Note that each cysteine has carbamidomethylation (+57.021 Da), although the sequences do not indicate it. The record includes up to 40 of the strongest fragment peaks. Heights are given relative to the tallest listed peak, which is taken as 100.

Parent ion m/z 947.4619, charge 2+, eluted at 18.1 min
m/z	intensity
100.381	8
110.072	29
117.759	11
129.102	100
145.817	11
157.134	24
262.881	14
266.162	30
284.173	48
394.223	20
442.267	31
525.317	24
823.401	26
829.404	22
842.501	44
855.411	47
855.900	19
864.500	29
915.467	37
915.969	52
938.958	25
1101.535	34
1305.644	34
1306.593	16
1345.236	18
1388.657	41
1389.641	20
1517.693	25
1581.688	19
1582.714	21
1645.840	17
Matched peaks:
284.173 → y2 +HK
525.317 → y4 +IQ
1101.535 → y9
1305.644 → y11 +GF
1581.688 → y13 +EM[Oxidation]
855.411 → y14 2+ +K
442.267 → b4
129.102 → y1-H2O
266.162 → y2-H2O
394.223 → y3-H2O
823.401 → y14-CH4SO 2+
157.134 → a2
915.467 → parent-CH4SO 2+
938.958 → parent-NH3 2+
110.072 → imm H
915.969 → parent-CH4SO 2+ isotope
Sequences that fit:
1. AIKEM[Oxidation]GFTNMTEIQHK: very likely
Elemental formula: C81H132N22O26S2; Calculated monoisotopic mass: 1892.9125 Da; Precursor mass error: -1.7 ppm; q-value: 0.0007; From protein: ATP-dependent RNA helicase DDX18 (DDX18, Q9NVP1); Species: Homo sapiens; Precursor neutral mass: 1892.909 Da; Stretches of unproven order: A1-I2, G6-F7, T8-E12, I13-Q14, H15-K16

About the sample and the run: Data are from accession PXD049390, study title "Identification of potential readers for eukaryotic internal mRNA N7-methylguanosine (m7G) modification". Source organism: Homo sapiens. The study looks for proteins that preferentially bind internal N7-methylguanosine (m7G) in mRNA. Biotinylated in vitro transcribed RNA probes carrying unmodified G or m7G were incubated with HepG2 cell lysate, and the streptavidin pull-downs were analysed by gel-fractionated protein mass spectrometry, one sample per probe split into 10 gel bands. The sample: strain: HepG2; material: cell lysate; extract: biotinylated RNA probe streptavidin pull-down; fraction: gel band 04. For digestion, trypsin was used. What were the spectra measured on? Orbitrap Fusion Lumos.